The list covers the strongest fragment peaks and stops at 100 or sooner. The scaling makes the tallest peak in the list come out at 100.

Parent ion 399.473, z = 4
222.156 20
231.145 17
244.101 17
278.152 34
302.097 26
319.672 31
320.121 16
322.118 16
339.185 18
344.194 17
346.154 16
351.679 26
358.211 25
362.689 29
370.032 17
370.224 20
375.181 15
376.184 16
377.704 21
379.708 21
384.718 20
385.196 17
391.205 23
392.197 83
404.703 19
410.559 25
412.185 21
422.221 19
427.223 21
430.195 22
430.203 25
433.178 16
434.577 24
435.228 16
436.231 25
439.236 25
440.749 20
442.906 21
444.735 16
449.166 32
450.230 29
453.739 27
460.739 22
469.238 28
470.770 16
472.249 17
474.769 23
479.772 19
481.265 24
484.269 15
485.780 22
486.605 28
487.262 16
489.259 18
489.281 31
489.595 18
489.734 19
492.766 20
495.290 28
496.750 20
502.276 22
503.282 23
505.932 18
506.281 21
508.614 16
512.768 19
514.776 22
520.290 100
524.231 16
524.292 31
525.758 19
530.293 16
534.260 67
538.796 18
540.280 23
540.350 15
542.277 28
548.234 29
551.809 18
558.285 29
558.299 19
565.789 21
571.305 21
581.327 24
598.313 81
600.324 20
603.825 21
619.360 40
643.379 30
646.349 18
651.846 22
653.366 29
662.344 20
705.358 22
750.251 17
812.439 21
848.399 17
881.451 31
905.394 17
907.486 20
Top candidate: ASIKKGEDFVKNMK
Match confidence: 0.99
Modified residues: none; Calculated mass: 1593.8549 Da; Backbone bonds with an ion: 8 of 13; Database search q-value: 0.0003; Protein match: Malate dehydrogenase, mitochondrial (Mdh2, P08249)
Peak annotations:
- 278.152: y2
- 392.197: y3
- 520.290: y4
- 619.360: y5
- 881.451: y7
- 534.260: y9(2+)
- 598.313: y10(2+)
- 508.614: y13(3+)
- 496.750: y8-18(2+)
- 525.758: y9-17(2+)
- 653.366: y11-18(2+)
- 302.097: int. GED
- 430.195: int. KGED
- 449.166: int. GEDF
- 489.281: int. FVKN

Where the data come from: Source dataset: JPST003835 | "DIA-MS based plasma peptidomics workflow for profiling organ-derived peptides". The sample was prepared from Mus musculus. The sample: material: hippocampus; extract: endogenous peptide extract. The analysis was done without digesting the sample with a protease. The measurements were made on timsTOF HT.